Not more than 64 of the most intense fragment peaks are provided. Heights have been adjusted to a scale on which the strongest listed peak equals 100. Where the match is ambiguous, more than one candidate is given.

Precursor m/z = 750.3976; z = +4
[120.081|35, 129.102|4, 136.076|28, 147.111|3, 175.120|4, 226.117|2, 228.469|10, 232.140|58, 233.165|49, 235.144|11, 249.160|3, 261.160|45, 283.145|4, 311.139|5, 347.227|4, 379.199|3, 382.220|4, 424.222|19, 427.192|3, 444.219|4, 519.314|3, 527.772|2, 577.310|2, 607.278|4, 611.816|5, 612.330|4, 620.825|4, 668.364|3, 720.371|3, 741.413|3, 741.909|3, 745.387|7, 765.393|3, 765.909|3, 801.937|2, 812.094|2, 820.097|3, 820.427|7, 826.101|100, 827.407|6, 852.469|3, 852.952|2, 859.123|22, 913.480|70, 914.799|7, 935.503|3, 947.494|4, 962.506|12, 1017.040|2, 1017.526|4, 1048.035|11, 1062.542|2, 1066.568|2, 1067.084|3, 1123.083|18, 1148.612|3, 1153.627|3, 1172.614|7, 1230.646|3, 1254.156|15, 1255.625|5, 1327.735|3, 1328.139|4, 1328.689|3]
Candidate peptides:
* LFYVPQRPYMTLGTLRDQVIYPDGR: 0.99
Modifications: none
Precursor error: +2.6 ppm
Explained intensity: 75%
Cleavages seen: 16 of 24
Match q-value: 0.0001
Matched peaks: immonium F 120.081, immonium Y 136.076, y1 175.120, y2 232.140, a2 233.165, b2 261.160, FY-CO internal 283.145, FY internal 311.139, PQR internal 382.220, b3 424.222, y4-NH3 427.192, y4 444.219, y5 607.278, y16+++ 612.330, y6 720.371, y13++ 745.387, y14++ 801.937, y21+++ 826.101, y15++ 852.469, y22+++ 859.123, y23+++ 913.480, y8 947.494, y24+++ 962.506, b17-H2O++ 1017.526, y18++ 1048.035, y9 1062.542

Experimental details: The sample analysed here came from Homo sapiens. Experimental condition: strain: HEK-293T; material: nuclear extract; extract: mNeonGreen-Trap immunoprecipitation. Protease used: trypsin. MS/MS on Orbitrap Exploris 480, fragmentation by HCD.